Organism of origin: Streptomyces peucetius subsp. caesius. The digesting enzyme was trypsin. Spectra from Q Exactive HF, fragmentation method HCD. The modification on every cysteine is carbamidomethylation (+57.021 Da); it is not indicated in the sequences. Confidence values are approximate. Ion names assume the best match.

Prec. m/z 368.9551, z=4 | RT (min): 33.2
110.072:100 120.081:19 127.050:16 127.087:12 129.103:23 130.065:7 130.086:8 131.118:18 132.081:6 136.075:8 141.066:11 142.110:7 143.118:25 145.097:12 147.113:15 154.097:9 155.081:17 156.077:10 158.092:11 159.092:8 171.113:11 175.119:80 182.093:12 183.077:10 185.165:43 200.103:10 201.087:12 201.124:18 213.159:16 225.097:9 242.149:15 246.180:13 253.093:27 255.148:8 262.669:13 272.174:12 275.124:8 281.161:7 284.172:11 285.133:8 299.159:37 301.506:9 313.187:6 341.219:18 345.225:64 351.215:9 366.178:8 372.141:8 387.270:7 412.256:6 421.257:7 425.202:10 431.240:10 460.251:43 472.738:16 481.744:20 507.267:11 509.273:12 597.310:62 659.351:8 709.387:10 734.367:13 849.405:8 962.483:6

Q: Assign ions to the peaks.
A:
immonium H	110.072
internal-AV-CO	143.118
y1-NH3	158.092
internal-AV	171.113
y1	175.119
a2	185.165
internal-QA	200.103
b2	213.159
internal-DH-CO	225.097
internal-LQ	242.149
internal-DH	253.093
internal-HH	275.124
y5 2+	299.159
internal-LQA	313.187
b3	341.219
y3	345.225
internal-LDH	366.178
b4	412.256
y7 2+	425.202
y4	460.251
y8-H2O 2+	472.738
y8 2+	481.744
y5	597.310
y6	734.367
y8	962.483

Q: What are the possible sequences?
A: VLQAVLDHHDGLR (0.99)

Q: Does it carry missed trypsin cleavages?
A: None.

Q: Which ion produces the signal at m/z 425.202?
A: m/z 425.202 is identified as y7 2+, representing the last 7 residues (DHHDGLR), charge 2+.